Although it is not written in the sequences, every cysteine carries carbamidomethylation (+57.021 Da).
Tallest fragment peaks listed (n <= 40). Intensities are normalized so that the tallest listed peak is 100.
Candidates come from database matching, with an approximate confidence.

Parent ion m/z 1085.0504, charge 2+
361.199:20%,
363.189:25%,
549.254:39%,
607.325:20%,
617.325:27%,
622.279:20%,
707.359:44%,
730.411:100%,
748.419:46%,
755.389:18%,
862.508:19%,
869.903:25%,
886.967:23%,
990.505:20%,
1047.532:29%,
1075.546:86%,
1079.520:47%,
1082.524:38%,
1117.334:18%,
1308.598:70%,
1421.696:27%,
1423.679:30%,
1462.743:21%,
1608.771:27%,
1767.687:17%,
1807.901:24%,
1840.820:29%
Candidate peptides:
1. ATLYLSVLGGDGTVDTDKESK - 0.90
PTMs: none | Chemical formula: C93H153N23O36 | Calculated mass: 2168.0849 Da | Backbone bonds with an ion: 5 of 20 | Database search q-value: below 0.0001 | Source protein: Coatomer subunit gamma (At4g34450, Q0WW26) | Protein positions: 533-553 | Organism: Arabidopsis thaliana | Precursor neutral mass: 2168.086 Da | Order taken from the database: A1-V7, G9-D11, G12-D15, T16-K18, E19-K21
Annotated peaks:
363.189,y3
707.359,y6
730.411,b7-H2O
748.419,b7
990.505,y19-NH3 2+
1079.520,y10
1308.598,y13
1421.696,y14
1462.743,b15

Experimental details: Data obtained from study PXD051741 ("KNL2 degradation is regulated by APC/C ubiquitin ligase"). The specimen is from Arabidopsis thaliana. Conditions of this sample: extract: IgG bead affinity purification, in-gel tryptic digest. Digestion of the proteins employed trypsin. MS used: maXis.